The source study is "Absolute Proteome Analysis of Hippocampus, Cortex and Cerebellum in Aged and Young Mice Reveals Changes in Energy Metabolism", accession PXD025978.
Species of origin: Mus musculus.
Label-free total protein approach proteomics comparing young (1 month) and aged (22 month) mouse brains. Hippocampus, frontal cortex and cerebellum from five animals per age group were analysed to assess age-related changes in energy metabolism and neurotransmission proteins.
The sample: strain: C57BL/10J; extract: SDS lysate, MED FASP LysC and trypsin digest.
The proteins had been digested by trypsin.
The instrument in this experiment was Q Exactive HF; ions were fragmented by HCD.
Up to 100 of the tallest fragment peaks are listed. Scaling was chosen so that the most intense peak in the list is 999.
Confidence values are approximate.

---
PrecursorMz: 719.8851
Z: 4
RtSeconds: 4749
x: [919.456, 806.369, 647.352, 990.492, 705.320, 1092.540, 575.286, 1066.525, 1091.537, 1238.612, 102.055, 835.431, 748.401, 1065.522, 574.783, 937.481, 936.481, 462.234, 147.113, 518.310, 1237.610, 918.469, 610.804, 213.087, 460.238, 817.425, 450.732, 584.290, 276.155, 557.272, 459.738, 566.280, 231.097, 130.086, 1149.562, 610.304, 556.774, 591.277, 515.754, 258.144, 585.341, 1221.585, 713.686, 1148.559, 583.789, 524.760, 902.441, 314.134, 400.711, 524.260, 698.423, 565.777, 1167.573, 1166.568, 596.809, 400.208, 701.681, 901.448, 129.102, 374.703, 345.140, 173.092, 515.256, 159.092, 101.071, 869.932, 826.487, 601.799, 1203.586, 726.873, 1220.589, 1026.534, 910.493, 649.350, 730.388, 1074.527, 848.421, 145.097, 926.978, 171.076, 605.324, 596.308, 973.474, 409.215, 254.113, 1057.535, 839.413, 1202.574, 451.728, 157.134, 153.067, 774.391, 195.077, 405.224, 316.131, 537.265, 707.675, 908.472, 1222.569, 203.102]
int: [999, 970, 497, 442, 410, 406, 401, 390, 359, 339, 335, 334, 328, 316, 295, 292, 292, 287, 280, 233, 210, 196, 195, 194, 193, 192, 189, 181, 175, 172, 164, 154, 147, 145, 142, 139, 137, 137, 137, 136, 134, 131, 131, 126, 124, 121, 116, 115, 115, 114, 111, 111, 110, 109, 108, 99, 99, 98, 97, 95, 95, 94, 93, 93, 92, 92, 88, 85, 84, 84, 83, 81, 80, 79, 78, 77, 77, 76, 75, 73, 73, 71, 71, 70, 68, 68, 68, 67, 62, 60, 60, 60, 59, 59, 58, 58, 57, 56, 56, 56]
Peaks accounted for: 990.492 y18++, 102.055 E immonium, 147.113 y1, 276.155 y2, 130.086 y1-NH3, 258.144 y2-H2O, 585.341 b5, 698.423 b6, 129.102 y1-H2O, 101.071 Q immonium, 869.932 y16++, 826.487 b7, 910.493 b16++, 1057.535 y10, 774.391 y7, 405.224 b7-NH3++
Interpretation: RVVETIQAQLLSTHDQPSVQALADEK
Probability correct: 90%
Next best: nothing close
Precursor mass error: +2.6 ppm
Cleavages seen: 9 of 25
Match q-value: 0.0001
From protein: Serine/threonine-protein kinase BRSK1 (Brsk1, Q5RJI5)
Residues: 704-729
Observed mass: 2875.511 Da
Order taken from the database: R1-T5, Q9-L10, L11-Q16, P17-V19, Q20-D24
Probably mixed in: RTFLETSTETALTNEWEK, charge 3, m/z 719.36; its peaks: 462.234 y3, 518.310 b4, 591.277 y4, 647.352 b5, 705.320 y5, 748.401 b6, 806.369 y6, 835.431 b7, 919.456 y7, 936.481 b8, 1065.522 b9, 1091.537 y9, 1166.568 b10, 1237.610 b11